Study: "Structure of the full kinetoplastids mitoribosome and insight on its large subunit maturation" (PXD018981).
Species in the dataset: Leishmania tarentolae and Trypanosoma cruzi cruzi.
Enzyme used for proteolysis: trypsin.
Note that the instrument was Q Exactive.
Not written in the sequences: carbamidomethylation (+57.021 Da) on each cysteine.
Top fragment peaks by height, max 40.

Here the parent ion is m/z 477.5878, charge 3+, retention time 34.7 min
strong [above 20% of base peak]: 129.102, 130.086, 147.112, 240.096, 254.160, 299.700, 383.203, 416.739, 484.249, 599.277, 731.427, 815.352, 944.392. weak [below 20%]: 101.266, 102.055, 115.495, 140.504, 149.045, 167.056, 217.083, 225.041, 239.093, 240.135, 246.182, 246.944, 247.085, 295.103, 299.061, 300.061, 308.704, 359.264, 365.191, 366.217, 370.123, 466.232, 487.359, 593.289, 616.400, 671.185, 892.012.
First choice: RPETDTN(+0.98)EKLVK, 99%
Molecular formula: C60H103N17O23
Theoretical neutral mass: 1429.7413 Da
Error: +0.2 ppm
Intensity explained: 75%
Protein match: Uncharacterized protein (C3747_146g35, A0A2V2W7M5)
Location: 261-272
Taxon: Trypanosoma cruzi
Precursor neutral mass: 1429.742 Da
Annotated peaks: {"b5": 599.28, "y1-H2O": 129.10, "y1": 147.11, "b7": 815.35, "y7^2": 416.74, "y5-H2O^2": 299.70, "y1-NH3": 130.09, "y6": 731.43, "b3": 383.20, "b2": 254.16, "b8": 944.39, "b4": 484.25, "y5^2": 308.70, "b10^2": 593.29, "y2": 246.18, "y3": 359.26, "immonium E": 102.06, "y4": 487.36, "y6^2": 366.22, "y5": 616.40, "b3-H2O": 365.19, "internal-TD": 217.08}